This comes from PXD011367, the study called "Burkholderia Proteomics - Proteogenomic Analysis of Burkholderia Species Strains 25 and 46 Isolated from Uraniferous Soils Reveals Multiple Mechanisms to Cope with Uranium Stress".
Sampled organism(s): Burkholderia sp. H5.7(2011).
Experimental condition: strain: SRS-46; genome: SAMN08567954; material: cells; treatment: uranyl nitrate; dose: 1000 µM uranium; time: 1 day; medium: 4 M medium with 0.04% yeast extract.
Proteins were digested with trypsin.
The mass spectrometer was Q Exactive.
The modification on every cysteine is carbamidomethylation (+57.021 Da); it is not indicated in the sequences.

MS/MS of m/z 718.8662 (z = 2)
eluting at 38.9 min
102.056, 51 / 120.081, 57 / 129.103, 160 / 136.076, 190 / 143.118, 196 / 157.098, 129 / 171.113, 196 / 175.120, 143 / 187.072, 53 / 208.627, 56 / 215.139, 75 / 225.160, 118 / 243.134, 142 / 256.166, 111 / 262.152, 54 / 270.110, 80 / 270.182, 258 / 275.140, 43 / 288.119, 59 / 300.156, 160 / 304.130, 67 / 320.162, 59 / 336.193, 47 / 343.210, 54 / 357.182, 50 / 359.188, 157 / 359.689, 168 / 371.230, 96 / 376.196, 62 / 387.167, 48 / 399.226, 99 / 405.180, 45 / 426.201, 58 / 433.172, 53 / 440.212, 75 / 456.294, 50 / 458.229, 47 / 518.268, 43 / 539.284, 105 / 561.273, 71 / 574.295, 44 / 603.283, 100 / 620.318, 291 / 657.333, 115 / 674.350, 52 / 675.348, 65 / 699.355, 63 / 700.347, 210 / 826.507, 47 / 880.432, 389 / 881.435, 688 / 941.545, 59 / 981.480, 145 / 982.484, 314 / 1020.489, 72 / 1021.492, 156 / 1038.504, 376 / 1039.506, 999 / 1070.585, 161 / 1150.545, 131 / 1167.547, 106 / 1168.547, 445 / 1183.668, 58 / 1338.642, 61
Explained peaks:
m/z 175.120: y1
m/z 262.152: y2
m/z 376.196: y3
m/z 620.318: y5
m/z 359.188: y6(2+)
m/z 880.432: y7
m/z 981.480: y8
m/z 1038.504: y9
m/z 1167.547: y10
m/z 157.098: b2
m/z 270.182: b3
m/z 399.226: b4
m/z 699.355: y6-H2O
m/z 700.347: y6-NH3
m/z 1020.489: y9-H2O
m/z 539.284: b6-H2O
m/z 129.103: a2
m/z 371.230: a4
m/z 270.110: int. EGT-H2O
m/z 288.119: int. EGT
m/z 300.156: int. GLE
m/z 102.056: imm. E
m/z 120.081: imm. F
m/z 136.076: imm. Y
Candidate: VGLEGTYPPFNSR - 0.99
Molecular formula: C65H97N17O20
Error: +5.8 ppm
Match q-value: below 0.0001